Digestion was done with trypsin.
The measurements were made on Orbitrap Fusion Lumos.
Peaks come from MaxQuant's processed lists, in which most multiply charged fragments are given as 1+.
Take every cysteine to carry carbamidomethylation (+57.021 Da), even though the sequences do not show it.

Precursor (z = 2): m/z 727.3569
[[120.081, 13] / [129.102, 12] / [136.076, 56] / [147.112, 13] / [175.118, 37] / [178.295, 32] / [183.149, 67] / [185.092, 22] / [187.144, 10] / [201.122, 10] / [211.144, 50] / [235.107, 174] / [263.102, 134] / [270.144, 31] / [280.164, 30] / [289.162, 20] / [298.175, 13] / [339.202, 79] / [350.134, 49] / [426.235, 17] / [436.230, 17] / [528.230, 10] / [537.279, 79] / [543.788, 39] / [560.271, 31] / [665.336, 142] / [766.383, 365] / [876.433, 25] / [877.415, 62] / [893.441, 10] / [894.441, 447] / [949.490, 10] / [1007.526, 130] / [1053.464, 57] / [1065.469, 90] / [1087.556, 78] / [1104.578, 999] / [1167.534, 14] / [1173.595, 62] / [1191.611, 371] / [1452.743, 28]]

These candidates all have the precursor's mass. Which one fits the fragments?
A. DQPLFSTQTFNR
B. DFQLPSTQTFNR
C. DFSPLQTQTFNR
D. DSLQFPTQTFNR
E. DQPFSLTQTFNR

Answer: C
b and y ions matched to peaks: 6 for A, 8 for B, 13 for C, 6 for D and 6 for E.

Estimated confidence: 0.99
Peak assignments: y9 = 1104.578; y7 = 894.441; y10 = 1191.611; y6 = 766.383; a2 = 235.107; y5 = 665.336; b2 = 263.102; y8 = 1007.526; int PLQ = 339.202; y4 = 537.279; y9-NH3 = 1087.556; int PL-CO = 183.149; y7-NH3 = 877.415; y10-H2O = 1173.595; int PL = 211.144; b3 = 350.134; y9-H2O^2+ = 543.788; y1 = 175.118; b5 = 560.271; int SPL-H2O = 280.164; y7-H2O = 876.433; int SP = 185.092; y2 = 289.162; y3 = 436.230; int SPLQ = 426.235; immonium F = 120.081; int SPL = 298.175